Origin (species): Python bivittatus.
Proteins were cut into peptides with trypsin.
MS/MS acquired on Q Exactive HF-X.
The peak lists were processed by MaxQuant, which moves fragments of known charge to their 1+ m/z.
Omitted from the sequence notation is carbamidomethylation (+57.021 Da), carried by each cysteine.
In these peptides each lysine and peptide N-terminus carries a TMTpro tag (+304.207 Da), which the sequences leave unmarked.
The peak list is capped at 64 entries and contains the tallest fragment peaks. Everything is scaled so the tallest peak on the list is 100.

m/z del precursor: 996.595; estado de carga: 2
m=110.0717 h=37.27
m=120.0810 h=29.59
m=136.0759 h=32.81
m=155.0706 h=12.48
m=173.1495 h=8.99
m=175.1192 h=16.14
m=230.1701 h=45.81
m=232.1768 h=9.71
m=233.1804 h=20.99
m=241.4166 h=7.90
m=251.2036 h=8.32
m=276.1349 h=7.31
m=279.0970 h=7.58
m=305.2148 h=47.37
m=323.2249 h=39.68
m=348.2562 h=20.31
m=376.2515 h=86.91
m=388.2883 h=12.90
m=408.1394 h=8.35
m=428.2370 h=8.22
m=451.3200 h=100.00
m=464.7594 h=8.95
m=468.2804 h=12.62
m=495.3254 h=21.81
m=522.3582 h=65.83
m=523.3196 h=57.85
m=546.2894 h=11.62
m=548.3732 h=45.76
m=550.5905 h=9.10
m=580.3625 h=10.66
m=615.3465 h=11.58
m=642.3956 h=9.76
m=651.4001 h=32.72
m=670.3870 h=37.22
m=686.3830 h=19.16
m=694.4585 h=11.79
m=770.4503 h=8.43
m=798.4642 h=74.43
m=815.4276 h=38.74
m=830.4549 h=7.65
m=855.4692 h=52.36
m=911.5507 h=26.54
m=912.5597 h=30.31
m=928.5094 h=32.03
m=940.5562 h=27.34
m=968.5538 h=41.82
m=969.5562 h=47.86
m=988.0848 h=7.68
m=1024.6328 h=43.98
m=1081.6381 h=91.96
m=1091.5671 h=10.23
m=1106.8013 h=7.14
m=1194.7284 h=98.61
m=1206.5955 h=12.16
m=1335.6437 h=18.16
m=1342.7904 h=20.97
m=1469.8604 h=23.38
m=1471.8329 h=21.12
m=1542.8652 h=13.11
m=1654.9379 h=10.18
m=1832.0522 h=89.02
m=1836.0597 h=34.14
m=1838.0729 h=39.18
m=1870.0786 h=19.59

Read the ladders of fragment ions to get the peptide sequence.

Precursor (2+) at m/z 996.595: neutral mass 1991.175 Da.

With water plus a proton (19.018) as the starting point, the y ladder from the C-terminus reads:
y1 451.3200: +432.3022 = K(+304.21)
y2 522.3582: +71.0382 = A
y3 651.4001: +129.0419 = E
y4 798.4642: +147.0641 = F
y5 911.5507: +113.0865 = L/I
y6 1024.6328: +113.0821 = L/I
y? 1469.8604: +445.2276 = an unresolved gap
From: last y ion; to: whole peptide (MH+); difference: 522.32 = possibly A + F, after taking off the terminal +304.21

b ions, from the N-terminus, starting at a proton (1.007):
b1 376.2515: +375.2442 = A with the terminal +304.21
b2 523.3196: +147.0681 = F
b3 670.3870: +147.0674 = F
b5 855.4692: +185.0822 = possibly A + N, or G + Q
b6 968.5538: +113.0846 = L/I
b7 1081.6381: +113.0843 = L/I
b8 1194.7284: +113.0903 = L/I

The steps fix AFF<gap 185.0822>LLLFEAK, where a mass stands for residues that they leave open. Any L could be I.

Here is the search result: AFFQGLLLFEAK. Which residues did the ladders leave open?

The gap of 185.0822 is QG, calculated 185.080.
The peptide's calculated mass is 1991.174 Da.

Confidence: very strong
Fragment matches: 451.3200 -> y(1) | 522.3582 -> y(2) | 651.4001 -> y(3) | 798.4642 -> y(4) | 911.5507 -> y(5) | 1024.6328 -> y(6) | 1469.8604 -> y(10) | 376.2515 -> b(1) | 523.3196 -> b(2) | 670.3870 -> b(3) | 855.4692 -> b(5) | 968.5538 -> b(6) | 1081.6381 -> b(7) | 1194.7284 -> b(8) | 348.2562 -> a(1) | 495.3254 -> a(2) | 642.3956 -> a(3) | 940.5562 -> a(6) | 988.0848 -> p-NH3++ | 276.1349 -> int(FQ) | 120.0810 -> imm. F | 305.2148 -> whole tag | 912.5597 -> y(5) isotope | 969.5562 -> b(6) isotope